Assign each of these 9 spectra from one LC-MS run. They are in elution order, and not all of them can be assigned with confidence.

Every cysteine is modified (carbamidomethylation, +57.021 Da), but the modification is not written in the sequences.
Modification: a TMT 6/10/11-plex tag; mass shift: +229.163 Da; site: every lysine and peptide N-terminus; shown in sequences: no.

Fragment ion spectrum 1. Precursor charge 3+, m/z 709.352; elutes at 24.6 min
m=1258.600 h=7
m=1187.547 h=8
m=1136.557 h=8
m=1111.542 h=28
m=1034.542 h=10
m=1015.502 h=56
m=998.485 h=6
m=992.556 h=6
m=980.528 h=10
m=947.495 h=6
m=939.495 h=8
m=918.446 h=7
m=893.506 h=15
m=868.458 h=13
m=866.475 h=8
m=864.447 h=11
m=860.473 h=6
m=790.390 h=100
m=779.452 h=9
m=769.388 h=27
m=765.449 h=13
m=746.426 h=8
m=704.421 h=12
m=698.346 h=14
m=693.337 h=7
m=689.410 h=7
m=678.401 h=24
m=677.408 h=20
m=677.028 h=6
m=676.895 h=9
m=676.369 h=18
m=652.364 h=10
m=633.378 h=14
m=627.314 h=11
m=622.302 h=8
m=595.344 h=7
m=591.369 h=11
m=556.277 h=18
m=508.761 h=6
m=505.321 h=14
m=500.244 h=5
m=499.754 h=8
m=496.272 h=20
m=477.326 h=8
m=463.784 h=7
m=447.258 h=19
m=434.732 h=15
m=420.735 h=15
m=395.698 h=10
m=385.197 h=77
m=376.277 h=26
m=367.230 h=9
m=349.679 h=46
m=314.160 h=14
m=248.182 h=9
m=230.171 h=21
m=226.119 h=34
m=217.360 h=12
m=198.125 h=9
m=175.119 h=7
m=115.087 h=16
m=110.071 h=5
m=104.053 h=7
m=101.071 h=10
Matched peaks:
101.071: Imm-Q
104.053: Imm-M
110.071: Imm-H
175.119: y1
198.125: internal PQ-CO
226.119: internal PQ
230.171: tag ion
314.160: b3++
349.679: b4++
385.197: b5++
395.698: y7++
434.732: b6++
496.272: b2
556.277: b9++
622.302: y5
627.314: b3
693.337: y6
698.346: b4
769.388: b5
790.390: y7
868.458: b6
918.446: y8
939.495: b7
1015.502: y9
1111.542: b9
1187.547: y11
Shortlist:
  EHMAAVAGDPQPASCLSR - 0.95
Modified residues: only the fixed ones
Protein's organism: Rattus norvegicus
Observed mass: 2125.034 Da
Looks chimeric with: GLSTTGNSSLNSTSNTK [z=3] - y1 376.277, y2 477.326, y3 591.369, y4 678.401, b5 689.410, b6 746.426, y5 779.452, b7 860.473, y6 866.475, y7 980.528

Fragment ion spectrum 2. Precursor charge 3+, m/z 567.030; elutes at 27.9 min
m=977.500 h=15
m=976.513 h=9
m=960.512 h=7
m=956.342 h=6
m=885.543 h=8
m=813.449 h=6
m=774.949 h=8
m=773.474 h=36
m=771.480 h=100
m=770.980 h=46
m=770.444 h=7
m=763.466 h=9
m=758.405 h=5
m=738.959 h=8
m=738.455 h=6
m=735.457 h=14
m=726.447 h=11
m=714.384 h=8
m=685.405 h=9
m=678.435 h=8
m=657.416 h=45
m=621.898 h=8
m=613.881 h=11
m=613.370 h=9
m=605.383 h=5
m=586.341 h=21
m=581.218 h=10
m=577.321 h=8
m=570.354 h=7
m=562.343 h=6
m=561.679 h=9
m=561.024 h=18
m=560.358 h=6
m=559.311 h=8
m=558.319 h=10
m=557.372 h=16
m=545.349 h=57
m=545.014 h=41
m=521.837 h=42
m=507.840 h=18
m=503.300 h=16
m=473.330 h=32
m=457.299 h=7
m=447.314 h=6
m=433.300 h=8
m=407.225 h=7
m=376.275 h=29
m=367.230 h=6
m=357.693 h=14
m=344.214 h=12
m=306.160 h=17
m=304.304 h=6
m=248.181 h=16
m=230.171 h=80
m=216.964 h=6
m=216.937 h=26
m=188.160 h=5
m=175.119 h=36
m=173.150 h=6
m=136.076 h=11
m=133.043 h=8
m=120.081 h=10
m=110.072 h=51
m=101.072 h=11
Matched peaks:
230.171: tag ion
344.214: b1
376.275: y1
457.299: b2
473.330: y2
507.840: y5++
521.837: b5++
557.372: y6++
560.358: y3
561.024: parent-H2O+++
586.341: b3
613.881: b7++
621.898: y7++
657.416: y4
678.435: y8++
685.405: b4
Shortlist:
  NLEVKPSPK - 0.99
Modified residues: only the fixed ones
Protein's organism: Rattus norvegicus
Observed mass: 1698.068 Da

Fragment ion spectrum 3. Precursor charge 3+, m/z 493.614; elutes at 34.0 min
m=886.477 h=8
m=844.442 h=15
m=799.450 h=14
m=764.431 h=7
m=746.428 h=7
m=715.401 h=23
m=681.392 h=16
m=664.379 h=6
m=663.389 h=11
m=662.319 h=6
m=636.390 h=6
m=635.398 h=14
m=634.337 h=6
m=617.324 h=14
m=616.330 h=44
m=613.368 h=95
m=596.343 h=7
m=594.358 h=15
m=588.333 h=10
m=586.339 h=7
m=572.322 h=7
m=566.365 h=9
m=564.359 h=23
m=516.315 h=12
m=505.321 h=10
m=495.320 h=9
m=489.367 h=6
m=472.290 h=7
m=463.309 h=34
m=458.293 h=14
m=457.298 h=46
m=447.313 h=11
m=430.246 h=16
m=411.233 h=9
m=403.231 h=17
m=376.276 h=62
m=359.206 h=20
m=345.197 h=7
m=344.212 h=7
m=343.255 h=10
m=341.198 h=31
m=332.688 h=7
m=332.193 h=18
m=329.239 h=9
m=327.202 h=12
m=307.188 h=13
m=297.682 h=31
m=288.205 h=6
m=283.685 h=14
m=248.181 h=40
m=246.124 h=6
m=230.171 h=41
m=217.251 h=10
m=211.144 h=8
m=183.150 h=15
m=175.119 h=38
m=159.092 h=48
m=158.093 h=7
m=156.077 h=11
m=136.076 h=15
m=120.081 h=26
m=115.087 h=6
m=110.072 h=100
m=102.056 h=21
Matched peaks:
102.056: Imm-E
159.092: Imm-W
230.171: tag ion
359.206: b1
376.276: y1
430.246: b2
463.309: y2
564.359: y3
588.333: a3
616.330: b3
635.398: y4
715.401: b4
746.428: y5-H2O
764.431: y5
844.442: b5
Shortlist:
  EAWVEATSK - 0.99
Modified residues: only the fixed ones
Protein's organism: Rattus norvegicus
Observed mass: 1477.820 Da

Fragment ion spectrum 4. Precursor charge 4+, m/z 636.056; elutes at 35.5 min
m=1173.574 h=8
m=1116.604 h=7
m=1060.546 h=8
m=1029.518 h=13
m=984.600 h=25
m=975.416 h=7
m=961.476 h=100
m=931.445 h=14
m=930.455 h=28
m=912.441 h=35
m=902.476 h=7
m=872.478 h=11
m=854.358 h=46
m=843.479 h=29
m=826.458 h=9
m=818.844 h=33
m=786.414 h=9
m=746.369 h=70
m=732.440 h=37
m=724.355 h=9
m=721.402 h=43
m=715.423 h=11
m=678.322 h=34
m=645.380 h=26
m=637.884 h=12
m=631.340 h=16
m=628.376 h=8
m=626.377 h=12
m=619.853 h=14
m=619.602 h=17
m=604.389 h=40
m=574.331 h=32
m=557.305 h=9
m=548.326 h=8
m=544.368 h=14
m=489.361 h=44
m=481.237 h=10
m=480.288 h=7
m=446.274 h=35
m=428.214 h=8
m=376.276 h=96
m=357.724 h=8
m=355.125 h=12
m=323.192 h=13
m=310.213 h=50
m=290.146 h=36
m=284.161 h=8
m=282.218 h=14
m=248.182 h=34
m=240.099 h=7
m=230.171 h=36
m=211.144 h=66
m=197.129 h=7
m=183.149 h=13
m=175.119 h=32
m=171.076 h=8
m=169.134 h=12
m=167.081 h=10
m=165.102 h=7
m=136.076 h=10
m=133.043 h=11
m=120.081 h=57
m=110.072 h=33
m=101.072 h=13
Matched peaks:
101.072: Imm-Q
110.072: Imm-H
120.081: Imm-F
133.043: Imm-C(cam)
136.076: Imm-Y
175.119: y1
230.171: tag ion
446.274: y4
557.305: y5-NH3
574.331: y5
721.402: y6
818.844: b13++
854.358: b14++
Shortlist:
  SGTAHEYSSCPDDAIFQSLAR - 0.90
Modified residues: only the fixed ones
Protein's organism: Rattus norvegicus
Observed mass: 2540.195 Da

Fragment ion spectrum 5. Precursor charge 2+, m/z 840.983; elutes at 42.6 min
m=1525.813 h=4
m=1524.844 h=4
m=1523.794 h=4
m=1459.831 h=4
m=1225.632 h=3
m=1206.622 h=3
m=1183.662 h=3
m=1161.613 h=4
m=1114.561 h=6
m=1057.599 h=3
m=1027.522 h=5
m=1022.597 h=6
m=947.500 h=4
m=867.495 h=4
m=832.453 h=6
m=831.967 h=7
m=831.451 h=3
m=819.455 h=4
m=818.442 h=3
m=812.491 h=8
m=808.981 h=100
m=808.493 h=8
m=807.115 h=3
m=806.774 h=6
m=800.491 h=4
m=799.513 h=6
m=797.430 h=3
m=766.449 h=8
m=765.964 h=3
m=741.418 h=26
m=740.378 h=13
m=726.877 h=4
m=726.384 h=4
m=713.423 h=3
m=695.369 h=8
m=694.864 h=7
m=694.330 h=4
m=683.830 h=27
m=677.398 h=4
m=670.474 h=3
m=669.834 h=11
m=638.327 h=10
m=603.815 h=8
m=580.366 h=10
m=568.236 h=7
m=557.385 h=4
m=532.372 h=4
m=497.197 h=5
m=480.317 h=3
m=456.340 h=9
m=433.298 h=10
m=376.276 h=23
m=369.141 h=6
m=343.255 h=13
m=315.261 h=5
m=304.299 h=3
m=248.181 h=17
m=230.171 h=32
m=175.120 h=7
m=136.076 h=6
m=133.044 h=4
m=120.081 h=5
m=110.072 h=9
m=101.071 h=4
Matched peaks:
230.171: tag ion
315.261: a1
343.255: b1
376.276: y1
456.340: b2
557.385: b3
670.474: b4
799.513: b5
808.981: parent-CH4SO++
818.442: y5-CH4SO
831.967: parent-H2O++
1057.599: b7
1225.632: y8
Shortlist:
  LITLEEEM[+15.9949]TK - 0.90
Modified residues: oxidation on M8
Protein's organism: Rattus norvegicus
Observed mass: 1679.951 Da

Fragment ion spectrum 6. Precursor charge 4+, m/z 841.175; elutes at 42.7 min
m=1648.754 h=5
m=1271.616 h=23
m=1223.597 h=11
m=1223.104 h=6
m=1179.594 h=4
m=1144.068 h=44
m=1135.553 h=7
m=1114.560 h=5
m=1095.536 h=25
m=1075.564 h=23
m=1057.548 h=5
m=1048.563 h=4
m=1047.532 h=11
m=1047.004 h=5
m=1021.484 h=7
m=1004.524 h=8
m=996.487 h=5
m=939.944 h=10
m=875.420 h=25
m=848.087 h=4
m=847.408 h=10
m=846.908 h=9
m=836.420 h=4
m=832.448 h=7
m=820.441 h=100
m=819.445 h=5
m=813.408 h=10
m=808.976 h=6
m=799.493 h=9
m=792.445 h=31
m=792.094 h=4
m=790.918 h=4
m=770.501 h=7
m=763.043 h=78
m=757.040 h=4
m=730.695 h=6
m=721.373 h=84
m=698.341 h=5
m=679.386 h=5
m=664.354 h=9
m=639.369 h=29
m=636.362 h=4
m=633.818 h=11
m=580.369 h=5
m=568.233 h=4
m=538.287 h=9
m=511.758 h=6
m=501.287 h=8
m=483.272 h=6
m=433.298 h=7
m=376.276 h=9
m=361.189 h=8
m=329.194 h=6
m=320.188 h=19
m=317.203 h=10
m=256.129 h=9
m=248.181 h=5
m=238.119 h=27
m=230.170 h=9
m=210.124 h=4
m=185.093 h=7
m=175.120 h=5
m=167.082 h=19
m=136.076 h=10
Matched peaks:
136.076: Imm-Y
167.082: internal PS-H2O
175.120: y1
185.093: internal PS
230.170: tag ion
238.119: internal PSA-H2O
256.129: internal PSA
317.203: b1
320.188: y6++
329.194: y3
483.272: b3-H2O
501.287: b3
511.758: y11++
538.287: internal PPTLE
633.818: y13++
639.369: y6
664.354: b4
698.341: y14++
721.373: b5
730.695: y22+++
763.043: y23+++
792.445: a6
820.441: b6
846.908: y17++
847.408: y17++ iso1
848.087: y26+++
875.420: y18++
939.944: y19++
996.487: y20++
1004.524: b8
1047.004: y21++
1057.548: b9-H2O
1075.564: b9
1095.536: y22++
1135.553: y23-NH3++
1144.068: y23++
1179.594: y24++
1223.104: y25++
1223.597: y25++ iso1
1271.616: y26++
Shortlist:
  SPSYGVPSAPPTLEGPAEEPFPGGGDGPRPGR - 0.99
Modified residues: only the fixed ones
Observed mass: 3360.671 Da

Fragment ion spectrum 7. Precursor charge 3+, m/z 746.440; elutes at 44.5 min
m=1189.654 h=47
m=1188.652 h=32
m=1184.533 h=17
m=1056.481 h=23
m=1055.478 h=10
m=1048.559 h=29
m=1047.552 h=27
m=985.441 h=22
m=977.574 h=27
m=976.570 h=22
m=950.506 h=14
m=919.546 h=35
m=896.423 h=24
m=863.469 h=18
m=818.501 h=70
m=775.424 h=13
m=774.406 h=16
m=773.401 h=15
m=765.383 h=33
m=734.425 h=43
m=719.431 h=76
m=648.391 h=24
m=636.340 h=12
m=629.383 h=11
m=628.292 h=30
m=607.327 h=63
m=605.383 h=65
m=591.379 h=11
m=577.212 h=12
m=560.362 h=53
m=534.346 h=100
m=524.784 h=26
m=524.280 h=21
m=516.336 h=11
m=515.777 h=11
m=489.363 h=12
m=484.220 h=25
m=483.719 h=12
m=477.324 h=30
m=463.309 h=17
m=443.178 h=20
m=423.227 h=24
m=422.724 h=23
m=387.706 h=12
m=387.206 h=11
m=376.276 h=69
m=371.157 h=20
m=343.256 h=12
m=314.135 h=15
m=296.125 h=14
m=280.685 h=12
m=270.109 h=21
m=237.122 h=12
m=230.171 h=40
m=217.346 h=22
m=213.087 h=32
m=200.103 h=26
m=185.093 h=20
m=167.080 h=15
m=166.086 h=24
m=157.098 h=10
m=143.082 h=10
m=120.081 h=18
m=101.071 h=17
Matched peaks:
101.071: Imm-Q
230.171: tag ion
376.276: y1
489.363: y2
629.383: b7++
775.424: b9++
Shortlist:
  DKEIIAEYEAQIK - 0.65
Observed mass: 2236.298 Da
Looks chimeric with: LTFGAVTGPDPSEEAGTK [z=3] - y2 477.324, y3 534.346, y4 605.383, b4 648.391, b5 719.431, y5 734.425, b6 818.501, y6 863.469, b7 919.546, b8 976.570, y8 1047.552, b10 1188.652

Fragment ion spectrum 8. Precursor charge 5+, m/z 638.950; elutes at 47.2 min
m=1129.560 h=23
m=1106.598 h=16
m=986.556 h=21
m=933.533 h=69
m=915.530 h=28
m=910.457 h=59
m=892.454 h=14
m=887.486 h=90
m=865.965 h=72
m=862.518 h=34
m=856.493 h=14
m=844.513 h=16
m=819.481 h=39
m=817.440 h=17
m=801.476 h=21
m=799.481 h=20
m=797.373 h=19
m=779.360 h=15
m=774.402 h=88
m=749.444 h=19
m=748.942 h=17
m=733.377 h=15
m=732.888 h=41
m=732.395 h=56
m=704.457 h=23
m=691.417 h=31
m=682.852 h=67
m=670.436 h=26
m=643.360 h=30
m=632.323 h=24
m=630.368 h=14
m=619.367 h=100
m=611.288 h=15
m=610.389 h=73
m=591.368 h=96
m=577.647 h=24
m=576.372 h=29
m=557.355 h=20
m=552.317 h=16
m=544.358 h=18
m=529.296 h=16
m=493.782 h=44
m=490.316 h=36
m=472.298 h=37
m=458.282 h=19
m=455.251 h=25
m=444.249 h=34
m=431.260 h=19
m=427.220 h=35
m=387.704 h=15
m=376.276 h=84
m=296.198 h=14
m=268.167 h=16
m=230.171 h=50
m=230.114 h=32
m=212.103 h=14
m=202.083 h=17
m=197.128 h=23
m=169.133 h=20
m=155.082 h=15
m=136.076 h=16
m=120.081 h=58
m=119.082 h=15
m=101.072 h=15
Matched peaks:
101.072: Imm-Q
120.081: Imm-F
155.082: internal PG
202.083: internal SN
212.103: internal NP
230.114: internal TQ
230.171: tag ion
268.167: internal PGI
376.276: y1
472.298: b2
552.317: y7++
577.647: y13+++
591.368: a3
610.389: y3
619.367: b3
632.323: y8++
682.852: y9++
732.395: y10++
801.476: b5-H2O
817.440: y12++
819.481: b5
865.965: y13++
933.533: b6
Shortlist:
  EIFISNITQANPGIVTCLENHPHK - 0.99
Modified residues: only the fixed ones
Protein's organism: Rattus norvegicus
Observed mass: 3189.714 Da

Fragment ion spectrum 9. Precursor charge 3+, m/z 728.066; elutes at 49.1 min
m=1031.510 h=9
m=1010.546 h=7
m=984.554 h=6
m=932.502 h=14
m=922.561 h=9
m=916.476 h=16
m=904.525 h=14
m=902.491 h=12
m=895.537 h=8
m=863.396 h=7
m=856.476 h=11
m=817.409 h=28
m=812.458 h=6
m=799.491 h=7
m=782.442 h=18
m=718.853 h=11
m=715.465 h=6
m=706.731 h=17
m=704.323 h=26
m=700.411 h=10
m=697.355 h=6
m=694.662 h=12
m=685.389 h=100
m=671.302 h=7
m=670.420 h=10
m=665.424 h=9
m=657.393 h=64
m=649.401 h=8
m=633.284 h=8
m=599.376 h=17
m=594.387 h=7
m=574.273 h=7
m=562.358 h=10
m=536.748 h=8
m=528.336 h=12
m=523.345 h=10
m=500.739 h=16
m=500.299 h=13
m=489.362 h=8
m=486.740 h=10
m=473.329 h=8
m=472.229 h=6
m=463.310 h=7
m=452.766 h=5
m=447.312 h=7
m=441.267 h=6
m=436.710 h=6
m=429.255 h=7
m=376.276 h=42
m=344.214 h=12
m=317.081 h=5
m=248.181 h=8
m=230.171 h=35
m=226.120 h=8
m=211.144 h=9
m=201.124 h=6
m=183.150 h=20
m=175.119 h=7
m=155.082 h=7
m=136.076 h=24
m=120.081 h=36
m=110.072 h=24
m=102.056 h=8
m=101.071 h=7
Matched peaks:
101.071: Imm-Q
102.056: Imm-E
110.072: Imm-H
120.081: Imm-F
230.171: tag ion
376.276: y1
452.766: y5++
523.345: y2
670.420: y3
700.411: b4
706.731: parent-CH4SO+++
799.491: b5
904.525: y5
984.554: b7
Shortlist:
  DLELVQGFM[+15.9949]PHFFK - 0.99
Modified residues: oxidation on M9
Protein's organism: Rattus norvegicus
Observed mass: 2181.176 Da

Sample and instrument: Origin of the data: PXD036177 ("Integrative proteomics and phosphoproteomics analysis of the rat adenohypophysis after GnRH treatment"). The sample was prepared from Rattus norvegicus. The sample: material: adenohypophysis; multiplexed conditions: negative control and GnRH (gonadorelin) treated. Protease for the digest: trypsin. Peptides were fragmented with HCD and the spectra were recorded on Q Exactive HF.